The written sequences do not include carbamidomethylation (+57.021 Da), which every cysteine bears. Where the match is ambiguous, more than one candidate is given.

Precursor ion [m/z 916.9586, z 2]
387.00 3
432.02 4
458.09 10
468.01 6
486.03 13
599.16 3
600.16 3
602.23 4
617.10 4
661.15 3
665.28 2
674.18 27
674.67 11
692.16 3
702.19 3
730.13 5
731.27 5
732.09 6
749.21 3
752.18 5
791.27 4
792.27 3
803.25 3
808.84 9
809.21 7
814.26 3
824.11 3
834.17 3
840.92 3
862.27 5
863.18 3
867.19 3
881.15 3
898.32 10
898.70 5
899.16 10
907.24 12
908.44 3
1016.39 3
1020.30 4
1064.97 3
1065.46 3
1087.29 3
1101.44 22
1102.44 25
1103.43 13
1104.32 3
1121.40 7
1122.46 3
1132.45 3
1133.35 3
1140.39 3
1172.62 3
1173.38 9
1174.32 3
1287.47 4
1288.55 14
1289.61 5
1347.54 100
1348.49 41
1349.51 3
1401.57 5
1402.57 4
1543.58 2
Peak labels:
y4 432.02
y6 +GI 602.23
y7 +M[+15.9949] 749.21
y9 +SA 907.24
y10 +L 1020.30
y11 +T 1121.40
y13 +PE 1347.54
y13++ 674.18
y16++ +LGV 808.84
b4 387.00
b5 +V 486.03
b13 1288.55
b14 +I 1401.57
b16 +AA 1543.58
y8-NH3 803.25
a5 458.09
a9 898.32
y11 13C 1122.46
b13 13C 1289.61
y13 13C 1348.49
b14 13C 1402.57
Peptide matches:
1. SELGVPETLSAM[+15.9949]GIAADR	0.99
Elemental formula: C76H129N21O29S
Theoretical neutral mass: 1831.8986 Da
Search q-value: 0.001
Neutral mass: 1831.903 Da

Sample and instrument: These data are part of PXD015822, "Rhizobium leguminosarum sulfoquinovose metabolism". Origin (species): Rhizobium cf. leguminosarum. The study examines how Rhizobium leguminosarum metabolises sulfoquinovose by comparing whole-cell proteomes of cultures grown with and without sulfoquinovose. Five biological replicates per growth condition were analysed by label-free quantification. The sample: material: whole cell lysate; treatment: sulfoquinovose. The digestion used trypsin. MS/MS on LTQ Orbitrap Elite, fragmentation by CID. The fragment scans are low resolution (about ±0.5 m/z).